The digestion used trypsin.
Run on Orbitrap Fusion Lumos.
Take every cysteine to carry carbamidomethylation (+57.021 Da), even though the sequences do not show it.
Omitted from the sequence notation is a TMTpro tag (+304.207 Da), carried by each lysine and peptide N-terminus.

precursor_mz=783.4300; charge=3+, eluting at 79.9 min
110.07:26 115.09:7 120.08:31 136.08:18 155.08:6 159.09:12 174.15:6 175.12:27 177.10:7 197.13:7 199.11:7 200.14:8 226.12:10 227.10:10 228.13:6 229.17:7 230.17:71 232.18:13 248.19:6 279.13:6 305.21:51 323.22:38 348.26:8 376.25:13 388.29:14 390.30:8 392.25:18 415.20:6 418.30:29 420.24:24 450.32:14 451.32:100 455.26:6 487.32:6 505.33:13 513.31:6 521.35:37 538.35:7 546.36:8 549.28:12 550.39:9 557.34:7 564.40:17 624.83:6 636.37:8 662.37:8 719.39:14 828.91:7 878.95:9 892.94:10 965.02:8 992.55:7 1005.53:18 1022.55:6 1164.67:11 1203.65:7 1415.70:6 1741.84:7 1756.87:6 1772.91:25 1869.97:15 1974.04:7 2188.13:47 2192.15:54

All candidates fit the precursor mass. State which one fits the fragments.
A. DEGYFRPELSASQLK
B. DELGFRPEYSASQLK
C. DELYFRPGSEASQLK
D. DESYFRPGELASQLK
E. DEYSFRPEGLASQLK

DELGFRPEYSASQLK (B).

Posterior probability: 99%
Explained peaks: 451.32 (y1) | 305.21 (tag ion) | 120.08 (immonium F) | 420.24 (b1) | 392.25 (a1) | 136.08 (immonium Y) | 1005.53 (b6-NH3) | 564.40 (y2) | 719.39 (b4) | 549.28 (b2) | 892.94 (b13++) | 662.37 (b3) | 965.02 (y14++) | 828.91 (b12++) | 1022.55 (b6) | 624.83 (b8++)